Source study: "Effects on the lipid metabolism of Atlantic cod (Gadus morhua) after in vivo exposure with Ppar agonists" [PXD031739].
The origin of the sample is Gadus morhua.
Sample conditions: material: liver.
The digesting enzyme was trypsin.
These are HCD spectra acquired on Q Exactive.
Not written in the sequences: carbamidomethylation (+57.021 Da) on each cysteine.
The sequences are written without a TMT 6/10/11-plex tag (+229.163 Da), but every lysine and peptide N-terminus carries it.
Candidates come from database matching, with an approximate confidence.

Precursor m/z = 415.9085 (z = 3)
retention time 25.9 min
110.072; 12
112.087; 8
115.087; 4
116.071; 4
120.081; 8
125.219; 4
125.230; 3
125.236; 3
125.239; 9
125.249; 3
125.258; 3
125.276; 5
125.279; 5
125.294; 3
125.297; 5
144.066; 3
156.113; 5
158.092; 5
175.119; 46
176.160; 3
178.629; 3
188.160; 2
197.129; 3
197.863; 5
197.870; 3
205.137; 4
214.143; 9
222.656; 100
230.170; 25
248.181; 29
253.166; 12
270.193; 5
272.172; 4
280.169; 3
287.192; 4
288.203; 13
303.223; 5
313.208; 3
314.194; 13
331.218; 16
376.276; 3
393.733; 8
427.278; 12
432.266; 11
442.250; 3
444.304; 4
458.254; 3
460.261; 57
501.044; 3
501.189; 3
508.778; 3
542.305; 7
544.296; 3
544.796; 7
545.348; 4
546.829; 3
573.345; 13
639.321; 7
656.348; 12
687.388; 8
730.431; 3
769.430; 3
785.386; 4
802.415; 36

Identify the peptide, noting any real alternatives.
#1 TEINDLRR (firm, 99%)

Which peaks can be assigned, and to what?
immonium R-NH3 = 112.087 | y1-NH3 = 158.092 | y1 = 175.119 | y3-NH3^2 = 214.143 | y3^2 = 222.656 | intact tag = 230.170 | int LR = 270.193 | y4^2 = 280.169 | a1 = 303.223 | y2-H2O = 313.208 | y2-NH3 = 314.194 | b1 = 331.218 | y6^2 = 393.733 | y3-NH3 = 427.278 | a2 = 432.266 | b2-H2O = 442.250 | y3 = 444.304 | y7^2 = 458.254 | b2 = 460.261 | y4-NH3 = 542.305 | a3 = 545.348 | b3 = 573.345 | y5-NH3 = 656.348 | b4 = 687.388 | y6-NH3 = 769.430 | b5-NH3 = 785.386 | b5 = 802.415